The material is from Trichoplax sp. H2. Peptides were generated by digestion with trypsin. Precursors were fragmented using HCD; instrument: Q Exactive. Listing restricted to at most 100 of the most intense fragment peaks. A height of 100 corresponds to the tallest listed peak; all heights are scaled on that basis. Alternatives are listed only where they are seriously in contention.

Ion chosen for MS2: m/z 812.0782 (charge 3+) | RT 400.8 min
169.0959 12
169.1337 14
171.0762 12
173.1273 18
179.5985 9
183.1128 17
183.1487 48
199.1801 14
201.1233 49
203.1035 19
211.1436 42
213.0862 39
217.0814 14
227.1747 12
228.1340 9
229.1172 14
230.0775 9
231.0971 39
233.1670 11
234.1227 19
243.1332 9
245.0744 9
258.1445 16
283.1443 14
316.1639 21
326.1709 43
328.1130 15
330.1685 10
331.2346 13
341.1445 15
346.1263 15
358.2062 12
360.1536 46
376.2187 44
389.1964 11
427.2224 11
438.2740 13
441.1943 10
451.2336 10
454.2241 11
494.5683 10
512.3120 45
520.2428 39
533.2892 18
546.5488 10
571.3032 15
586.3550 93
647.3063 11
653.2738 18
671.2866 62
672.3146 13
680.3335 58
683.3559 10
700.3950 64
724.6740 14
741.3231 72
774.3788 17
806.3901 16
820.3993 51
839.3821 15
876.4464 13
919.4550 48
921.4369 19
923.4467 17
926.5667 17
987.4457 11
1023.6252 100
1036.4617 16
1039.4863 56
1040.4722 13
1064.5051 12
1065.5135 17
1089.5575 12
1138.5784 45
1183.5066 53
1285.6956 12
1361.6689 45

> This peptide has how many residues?
21 amino acid residues.

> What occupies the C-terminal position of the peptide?
Lysine, written K.

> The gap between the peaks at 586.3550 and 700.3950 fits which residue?
It works out to 114.0400, which fits asparagine (N) (residue mass 114.0429).

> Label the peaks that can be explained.
376.2187	y3+
586.3550	y5+
700.3950	y6+
926.5667	y8+
1023.6252	y9+
512.3120	y9++
231.0971	b2+
346.1263	b3+
671.2866	b6+
839.3821	b8+
258.1445	y2-NH3+
358.2062	y3-H2O+
213.0862	b2-H2O+
328.1130	b3-H2O+
653.2738	b6-H2O+
203.1035	a2+
316.1639	int PAF
326.1709	int PDL
360.1536	int FDP
438.2740	int PLIN
441.1943	int DPDL
741.3231	int PAFYFD

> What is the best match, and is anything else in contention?
TEDPDLPAFYFDPLINPITQK
P(correct): 99%